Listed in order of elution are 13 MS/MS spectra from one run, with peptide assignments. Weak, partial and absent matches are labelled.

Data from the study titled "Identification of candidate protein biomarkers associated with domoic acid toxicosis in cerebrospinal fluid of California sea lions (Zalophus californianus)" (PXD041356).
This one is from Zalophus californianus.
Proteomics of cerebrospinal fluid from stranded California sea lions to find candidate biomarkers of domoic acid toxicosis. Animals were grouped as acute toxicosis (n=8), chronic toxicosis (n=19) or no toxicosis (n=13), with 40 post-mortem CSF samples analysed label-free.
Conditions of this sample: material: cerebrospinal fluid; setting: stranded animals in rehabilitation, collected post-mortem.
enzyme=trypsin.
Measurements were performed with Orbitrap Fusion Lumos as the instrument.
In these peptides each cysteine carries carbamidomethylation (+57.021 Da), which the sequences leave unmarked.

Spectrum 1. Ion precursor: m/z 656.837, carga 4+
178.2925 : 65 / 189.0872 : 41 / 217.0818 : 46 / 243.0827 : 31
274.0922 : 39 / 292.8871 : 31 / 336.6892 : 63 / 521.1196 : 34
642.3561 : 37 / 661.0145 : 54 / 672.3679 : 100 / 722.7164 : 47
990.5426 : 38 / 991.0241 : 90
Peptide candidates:
1) SENEGKPVNEEKPKEEKPAIESR (0.60)
2) something else (0.40)
Neutral mass: 2623.319 Da
Matched peaks:
672.3679 → y6
336.6892 → y6^2
642.3561 → y11^2
990.5426 → y17^2
217.0818 → b2
189.0872 → a2

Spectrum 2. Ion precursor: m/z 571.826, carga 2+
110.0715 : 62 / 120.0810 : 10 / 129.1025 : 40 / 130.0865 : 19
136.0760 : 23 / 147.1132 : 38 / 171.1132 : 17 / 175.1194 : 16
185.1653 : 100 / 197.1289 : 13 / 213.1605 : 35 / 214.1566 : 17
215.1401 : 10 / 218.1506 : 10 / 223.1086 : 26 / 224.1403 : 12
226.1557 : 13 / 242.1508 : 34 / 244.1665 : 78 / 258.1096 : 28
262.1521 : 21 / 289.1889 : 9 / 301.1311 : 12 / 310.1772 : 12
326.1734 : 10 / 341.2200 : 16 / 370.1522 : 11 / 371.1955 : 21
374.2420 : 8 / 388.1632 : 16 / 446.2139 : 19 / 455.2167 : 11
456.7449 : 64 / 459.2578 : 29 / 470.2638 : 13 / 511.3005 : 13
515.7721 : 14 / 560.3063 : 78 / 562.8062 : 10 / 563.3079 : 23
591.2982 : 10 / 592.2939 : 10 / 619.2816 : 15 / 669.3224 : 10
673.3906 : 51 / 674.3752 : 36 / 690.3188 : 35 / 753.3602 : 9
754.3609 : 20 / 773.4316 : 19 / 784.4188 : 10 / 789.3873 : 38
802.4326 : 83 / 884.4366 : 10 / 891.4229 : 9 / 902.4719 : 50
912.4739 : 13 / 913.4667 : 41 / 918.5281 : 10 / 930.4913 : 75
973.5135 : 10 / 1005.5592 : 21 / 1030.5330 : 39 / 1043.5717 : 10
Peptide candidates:
1) VLQEERRGR (0.35)
2) something else (0.65)
Neutral mass: 1141.637 Da
Matched peaks:
175.1194 → y1
673.3906 → y5
802.4326 → y6
930.4913 → y7
1043.5717 → y8
213.1605 → b2
341.2200 → b3
470.2638 → b4
784.4188 → y6-18
912.4739 → y7-18
913.4667 → y7-17
456.7449 → y7-18^2
185.1653 → a2
563.3079 → precursor-17^2
371.1955 → internal-LQE

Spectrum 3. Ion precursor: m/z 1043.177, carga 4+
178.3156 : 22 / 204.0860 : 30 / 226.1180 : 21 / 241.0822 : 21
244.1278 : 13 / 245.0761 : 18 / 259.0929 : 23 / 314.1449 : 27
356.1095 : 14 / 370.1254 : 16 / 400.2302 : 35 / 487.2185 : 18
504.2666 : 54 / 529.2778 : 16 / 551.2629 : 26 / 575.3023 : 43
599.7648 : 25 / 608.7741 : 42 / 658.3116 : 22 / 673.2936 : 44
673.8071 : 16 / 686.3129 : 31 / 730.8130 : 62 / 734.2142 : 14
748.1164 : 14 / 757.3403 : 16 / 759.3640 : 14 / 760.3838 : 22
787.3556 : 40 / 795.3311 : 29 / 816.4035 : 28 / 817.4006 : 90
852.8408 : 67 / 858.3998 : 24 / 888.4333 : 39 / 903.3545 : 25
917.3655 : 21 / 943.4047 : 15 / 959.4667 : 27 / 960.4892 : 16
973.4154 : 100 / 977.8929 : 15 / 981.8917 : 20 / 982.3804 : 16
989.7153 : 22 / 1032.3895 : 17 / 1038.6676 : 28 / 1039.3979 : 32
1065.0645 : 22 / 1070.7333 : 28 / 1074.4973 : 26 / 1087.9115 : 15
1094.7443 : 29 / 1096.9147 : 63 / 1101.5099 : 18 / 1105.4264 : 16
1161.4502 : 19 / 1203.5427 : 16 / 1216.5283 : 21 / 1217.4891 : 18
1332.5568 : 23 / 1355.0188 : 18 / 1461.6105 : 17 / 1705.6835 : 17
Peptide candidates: no confident match
Neutral mass: 4168.679 Da

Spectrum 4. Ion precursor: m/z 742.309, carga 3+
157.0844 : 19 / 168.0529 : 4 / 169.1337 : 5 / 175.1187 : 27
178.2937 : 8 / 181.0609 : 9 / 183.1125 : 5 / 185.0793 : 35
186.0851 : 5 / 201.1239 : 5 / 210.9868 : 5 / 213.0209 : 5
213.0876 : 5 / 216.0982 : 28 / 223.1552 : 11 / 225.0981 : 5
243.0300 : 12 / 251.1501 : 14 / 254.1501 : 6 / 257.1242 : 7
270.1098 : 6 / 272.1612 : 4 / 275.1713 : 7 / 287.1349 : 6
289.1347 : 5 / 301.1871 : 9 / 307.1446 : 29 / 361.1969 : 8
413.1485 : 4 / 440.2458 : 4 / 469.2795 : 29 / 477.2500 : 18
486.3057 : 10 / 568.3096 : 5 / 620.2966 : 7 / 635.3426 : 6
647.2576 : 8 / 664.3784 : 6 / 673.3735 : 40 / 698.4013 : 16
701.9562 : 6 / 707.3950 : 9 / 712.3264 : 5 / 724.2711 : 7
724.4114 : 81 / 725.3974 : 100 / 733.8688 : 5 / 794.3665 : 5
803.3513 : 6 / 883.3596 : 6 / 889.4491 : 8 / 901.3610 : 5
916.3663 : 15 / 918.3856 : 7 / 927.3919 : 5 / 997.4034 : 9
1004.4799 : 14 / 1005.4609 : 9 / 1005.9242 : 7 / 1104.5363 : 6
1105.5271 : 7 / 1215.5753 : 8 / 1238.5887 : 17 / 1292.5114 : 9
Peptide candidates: no peptide assigned
Neutral mass: 2223.905 Da

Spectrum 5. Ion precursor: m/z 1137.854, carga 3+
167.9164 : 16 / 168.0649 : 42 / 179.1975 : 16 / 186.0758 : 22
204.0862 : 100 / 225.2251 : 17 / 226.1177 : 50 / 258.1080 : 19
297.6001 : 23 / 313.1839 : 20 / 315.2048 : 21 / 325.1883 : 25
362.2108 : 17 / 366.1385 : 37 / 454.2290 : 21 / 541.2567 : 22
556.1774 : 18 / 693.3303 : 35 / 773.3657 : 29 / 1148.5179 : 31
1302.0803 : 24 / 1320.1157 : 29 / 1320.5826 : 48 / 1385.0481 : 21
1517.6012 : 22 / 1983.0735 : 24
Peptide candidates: unknown
Neutral mass: 3410.540 Da

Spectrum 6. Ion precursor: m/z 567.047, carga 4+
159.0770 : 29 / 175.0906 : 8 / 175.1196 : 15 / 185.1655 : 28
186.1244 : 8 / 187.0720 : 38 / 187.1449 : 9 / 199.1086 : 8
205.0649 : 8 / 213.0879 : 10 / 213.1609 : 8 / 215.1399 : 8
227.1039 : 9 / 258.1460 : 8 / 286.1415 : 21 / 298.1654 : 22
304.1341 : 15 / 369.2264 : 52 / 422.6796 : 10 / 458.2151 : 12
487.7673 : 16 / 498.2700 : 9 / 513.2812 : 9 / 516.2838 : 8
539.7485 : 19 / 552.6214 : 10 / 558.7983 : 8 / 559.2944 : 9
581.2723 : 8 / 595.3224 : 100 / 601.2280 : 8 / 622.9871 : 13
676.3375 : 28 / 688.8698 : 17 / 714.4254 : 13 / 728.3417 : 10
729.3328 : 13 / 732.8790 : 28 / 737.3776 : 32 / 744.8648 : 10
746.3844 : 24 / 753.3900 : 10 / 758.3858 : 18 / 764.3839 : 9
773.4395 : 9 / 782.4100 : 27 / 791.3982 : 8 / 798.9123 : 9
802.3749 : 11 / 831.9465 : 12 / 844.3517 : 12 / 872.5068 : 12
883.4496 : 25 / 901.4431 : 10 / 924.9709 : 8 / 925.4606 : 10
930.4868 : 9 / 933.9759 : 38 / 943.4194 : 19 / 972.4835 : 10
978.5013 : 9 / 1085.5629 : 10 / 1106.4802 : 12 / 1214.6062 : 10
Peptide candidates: no peptide assigned
Neutral mass: 2264.159 Da

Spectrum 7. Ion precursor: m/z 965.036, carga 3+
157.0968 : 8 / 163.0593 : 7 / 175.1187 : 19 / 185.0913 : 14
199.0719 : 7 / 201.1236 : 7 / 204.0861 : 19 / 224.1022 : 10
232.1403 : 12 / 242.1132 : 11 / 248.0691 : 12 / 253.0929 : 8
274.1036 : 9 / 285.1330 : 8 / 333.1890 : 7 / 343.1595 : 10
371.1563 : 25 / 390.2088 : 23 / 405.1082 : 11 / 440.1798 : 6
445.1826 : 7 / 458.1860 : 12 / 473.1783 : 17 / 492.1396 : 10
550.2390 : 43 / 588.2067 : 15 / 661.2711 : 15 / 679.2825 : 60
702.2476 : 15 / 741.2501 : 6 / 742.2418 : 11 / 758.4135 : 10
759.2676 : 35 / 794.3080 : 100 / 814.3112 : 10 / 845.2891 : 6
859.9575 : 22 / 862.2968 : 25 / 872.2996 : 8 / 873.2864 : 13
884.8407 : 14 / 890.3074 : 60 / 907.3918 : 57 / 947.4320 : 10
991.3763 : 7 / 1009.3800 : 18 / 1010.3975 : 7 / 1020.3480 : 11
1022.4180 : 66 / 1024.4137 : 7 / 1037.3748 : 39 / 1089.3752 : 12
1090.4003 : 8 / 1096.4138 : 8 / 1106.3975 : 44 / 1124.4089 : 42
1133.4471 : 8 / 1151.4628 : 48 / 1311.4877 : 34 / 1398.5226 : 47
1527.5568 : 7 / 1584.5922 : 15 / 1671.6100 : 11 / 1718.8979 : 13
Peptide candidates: unidentified
Neutral mass: 2892.086 Da
Some peaks fit a peptide that may have been co-isolated: DGYHDNGMFSPSGESCEDIDECGTGR, 3+, precursor 964.70. Ions: y1 175.1187, y2 232.1403, y3 333.1890, y4 390.2088, b4 473.1783, y5 550.2390, b5 588.2067, y6 679.2825, b6 702.2476, b7 759.2676, y7 794.3080, b8 890.3074, y8 907.3918, y9 1022.4180, b9 1037.3748, b10 1124.4089, y10 1151.4628, y11 1311.4877, y12 1398.5226, y14 1584.5922

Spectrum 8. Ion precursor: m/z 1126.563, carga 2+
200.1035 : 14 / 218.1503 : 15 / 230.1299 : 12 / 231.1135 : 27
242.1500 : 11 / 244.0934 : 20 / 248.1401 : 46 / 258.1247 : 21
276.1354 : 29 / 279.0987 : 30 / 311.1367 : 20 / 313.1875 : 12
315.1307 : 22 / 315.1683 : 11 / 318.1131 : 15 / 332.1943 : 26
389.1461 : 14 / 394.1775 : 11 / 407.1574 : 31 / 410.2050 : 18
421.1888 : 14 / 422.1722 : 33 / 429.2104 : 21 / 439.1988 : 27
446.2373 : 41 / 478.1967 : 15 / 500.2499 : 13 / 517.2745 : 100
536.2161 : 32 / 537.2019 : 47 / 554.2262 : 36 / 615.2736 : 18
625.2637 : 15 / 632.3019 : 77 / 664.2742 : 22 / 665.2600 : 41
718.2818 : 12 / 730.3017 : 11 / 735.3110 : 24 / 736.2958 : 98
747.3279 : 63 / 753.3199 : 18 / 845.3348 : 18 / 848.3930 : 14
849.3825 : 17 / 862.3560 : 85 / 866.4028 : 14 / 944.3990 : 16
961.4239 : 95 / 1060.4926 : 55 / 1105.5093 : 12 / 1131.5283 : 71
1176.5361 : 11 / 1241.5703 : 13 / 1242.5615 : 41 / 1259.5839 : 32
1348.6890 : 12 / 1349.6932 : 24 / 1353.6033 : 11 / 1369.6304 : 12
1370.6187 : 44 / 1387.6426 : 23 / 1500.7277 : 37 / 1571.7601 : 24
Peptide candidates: none found
Neutral mass: 2251.111 Da
Some peaks fit a peptide that may have been co-isolated: QFYDQALQQAVVDDDANNAK, 2+, precursor 1127.03. Ions: y2 218.1503, b2 276.1354, y3 332.1943, b3 439.1988, y4 446.2373, y5 517.2745, b4 554.2262, y6 632.3019, y7 747.3279, b6 753.3199, y8 862.3560, b7 866.4028, y9 961.4239, y10 1060.4926, y11 1131.5283, y12 1259.5839, y13 1387.6426, y14 1500.7277, y15 1571.7601

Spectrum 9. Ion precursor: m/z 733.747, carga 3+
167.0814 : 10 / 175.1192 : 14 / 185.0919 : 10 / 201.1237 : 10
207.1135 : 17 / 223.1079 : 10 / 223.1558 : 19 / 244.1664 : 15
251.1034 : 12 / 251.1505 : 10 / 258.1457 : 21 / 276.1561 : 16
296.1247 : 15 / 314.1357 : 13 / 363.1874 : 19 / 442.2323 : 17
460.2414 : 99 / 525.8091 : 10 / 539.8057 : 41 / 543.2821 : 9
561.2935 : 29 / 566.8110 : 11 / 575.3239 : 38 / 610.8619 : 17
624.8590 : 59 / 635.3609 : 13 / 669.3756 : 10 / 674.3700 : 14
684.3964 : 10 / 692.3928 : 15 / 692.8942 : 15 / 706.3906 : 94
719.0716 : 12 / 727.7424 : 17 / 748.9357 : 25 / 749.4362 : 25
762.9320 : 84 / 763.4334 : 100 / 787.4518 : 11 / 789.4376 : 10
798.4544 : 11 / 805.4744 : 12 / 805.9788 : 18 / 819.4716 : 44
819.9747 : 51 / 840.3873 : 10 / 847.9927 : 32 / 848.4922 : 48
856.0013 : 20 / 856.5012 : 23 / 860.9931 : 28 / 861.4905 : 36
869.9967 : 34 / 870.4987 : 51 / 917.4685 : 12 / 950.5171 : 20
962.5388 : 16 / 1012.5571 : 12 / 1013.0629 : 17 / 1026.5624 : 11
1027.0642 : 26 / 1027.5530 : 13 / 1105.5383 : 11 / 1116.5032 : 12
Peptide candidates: no reliable match
Neutral mass: 2198.219 Da
Some peaks fit a peptide that may have been co-isolated: RREPLPSLEAVYLITPSEK, 3+, precursor 733.41. Ions: y2 276.1561, y3 363.1874, y4 460.2414, y6 674.3700, b6 749.4362, y7 787.4518, y8 950.5171

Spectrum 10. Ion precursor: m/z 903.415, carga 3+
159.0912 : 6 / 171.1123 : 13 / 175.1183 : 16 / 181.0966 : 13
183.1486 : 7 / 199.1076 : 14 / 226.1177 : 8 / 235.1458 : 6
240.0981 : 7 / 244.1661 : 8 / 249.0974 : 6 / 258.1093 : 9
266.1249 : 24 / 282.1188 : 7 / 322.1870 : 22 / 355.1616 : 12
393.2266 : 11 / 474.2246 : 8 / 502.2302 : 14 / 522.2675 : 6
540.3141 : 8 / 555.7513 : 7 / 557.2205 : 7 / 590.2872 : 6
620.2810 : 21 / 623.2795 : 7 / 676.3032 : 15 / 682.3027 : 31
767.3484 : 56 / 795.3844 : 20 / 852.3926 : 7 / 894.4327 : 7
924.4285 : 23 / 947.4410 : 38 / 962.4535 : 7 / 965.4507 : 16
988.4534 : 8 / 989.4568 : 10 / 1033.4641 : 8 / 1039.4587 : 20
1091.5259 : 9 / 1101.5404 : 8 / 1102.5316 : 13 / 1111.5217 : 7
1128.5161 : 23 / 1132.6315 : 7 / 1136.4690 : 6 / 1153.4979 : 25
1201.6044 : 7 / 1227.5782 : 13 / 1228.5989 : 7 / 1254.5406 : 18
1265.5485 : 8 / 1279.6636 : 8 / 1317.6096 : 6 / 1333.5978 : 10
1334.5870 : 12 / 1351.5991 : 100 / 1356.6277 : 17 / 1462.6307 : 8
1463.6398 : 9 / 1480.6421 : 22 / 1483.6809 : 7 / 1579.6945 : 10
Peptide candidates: unassigned
Neutral mass: 2707.223 Da
Some peaks fit a peptide that may have been co-isolated: HQPQEFPTYVEPTNDEICEAFR, 3+, precursor 903.08. Ions: y1 175.1183, b2 266.1249, y2 322.1870, y3 393.2266, y4 522.2675, b5 620.2810, y5 682.3027, b6 767.3484, y6 795.3844, y7 924.4285, b8 965.4507, b9 1128.5161, y9 1153.4979, b10 1227.5782, y10 1254.5406, y11 1351.5991, b11 1356.6277, y12 1480.6421

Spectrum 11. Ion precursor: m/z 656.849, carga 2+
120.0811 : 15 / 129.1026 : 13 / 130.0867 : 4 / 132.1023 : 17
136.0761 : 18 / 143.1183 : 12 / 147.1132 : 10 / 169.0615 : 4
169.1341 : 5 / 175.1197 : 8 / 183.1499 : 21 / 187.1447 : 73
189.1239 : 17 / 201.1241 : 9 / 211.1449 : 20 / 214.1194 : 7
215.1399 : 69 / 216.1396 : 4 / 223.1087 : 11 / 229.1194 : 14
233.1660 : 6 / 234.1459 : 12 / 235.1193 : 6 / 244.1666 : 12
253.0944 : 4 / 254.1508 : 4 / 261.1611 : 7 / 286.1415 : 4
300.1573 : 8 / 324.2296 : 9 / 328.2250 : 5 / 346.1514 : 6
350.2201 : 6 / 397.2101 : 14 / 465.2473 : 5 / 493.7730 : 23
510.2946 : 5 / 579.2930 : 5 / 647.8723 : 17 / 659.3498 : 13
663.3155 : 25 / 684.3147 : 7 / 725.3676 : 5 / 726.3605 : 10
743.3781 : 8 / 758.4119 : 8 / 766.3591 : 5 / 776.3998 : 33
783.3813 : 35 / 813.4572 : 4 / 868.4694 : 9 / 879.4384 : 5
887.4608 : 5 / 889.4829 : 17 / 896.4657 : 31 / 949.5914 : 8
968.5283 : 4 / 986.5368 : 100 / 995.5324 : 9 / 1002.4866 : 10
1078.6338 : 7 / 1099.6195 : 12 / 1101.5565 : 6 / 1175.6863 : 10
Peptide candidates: no confident match
Neutral mass: 1311.683 Da

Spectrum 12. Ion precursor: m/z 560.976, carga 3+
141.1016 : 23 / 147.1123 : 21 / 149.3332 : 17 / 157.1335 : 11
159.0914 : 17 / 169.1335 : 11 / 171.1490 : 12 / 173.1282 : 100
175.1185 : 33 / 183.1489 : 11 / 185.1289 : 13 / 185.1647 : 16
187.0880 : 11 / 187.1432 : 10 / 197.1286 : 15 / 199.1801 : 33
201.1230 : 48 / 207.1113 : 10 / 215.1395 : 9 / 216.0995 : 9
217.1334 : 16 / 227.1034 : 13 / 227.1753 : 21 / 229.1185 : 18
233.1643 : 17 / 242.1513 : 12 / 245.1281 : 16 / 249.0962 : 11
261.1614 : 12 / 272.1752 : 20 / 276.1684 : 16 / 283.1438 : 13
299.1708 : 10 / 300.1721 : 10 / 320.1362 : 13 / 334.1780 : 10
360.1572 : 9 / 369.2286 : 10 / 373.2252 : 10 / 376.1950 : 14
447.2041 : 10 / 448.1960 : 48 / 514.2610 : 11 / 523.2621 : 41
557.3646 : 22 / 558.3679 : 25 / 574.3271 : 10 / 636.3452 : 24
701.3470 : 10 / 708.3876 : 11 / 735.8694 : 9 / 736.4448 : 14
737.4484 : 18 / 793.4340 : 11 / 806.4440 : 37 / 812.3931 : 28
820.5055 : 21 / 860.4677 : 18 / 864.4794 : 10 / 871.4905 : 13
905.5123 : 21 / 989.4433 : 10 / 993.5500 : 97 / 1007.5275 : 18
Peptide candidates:
1) SLDPFKPFIIFSNR (0.85)
2) something else (0.15)
Modified residues: none
Chemical formula: C81H121N19O20
Organism: Zalophus californianus
Neutral mass: 1679.906 Da
Matched peaks:
175.1185 → y1
376.1950 → y3
523.2621 → y4
636.3452 → y5
993.5500 → y8
201.1230 → b2
173.1282 → a2
360.1572 → internal-DPF
373.2252 → internal-PFK

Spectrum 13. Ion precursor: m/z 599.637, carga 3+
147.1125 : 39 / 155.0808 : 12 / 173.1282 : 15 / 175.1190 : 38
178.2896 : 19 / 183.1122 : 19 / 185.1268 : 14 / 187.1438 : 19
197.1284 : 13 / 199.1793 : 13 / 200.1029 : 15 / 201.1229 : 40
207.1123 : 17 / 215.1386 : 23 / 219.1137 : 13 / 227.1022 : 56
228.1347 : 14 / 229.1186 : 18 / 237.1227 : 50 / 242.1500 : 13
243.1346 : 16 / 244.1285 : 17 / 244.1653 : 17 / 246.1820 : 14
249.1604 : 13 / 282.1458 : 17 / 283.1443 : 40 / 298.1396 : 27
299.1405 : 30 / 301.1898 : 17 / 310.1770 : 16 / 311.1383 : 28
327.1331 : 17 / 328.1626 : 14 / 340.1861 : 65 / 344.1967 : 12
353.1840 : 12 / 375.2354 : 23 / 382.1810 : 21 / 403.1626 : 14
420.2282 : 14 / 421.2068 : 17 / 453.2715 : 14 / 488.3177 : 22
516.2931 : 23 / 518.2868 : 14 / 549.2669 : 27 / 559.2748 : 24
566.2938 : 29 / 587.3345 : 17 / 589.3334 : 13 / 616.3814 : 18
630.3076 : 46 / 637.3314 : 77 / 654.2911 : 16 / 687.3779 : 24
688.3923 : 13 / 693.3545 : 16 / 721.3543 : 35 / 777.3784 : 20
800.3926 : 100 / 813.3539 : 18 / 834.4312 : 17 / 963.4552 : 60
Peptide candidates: unassigned
Neutral mass: 1795.889 Da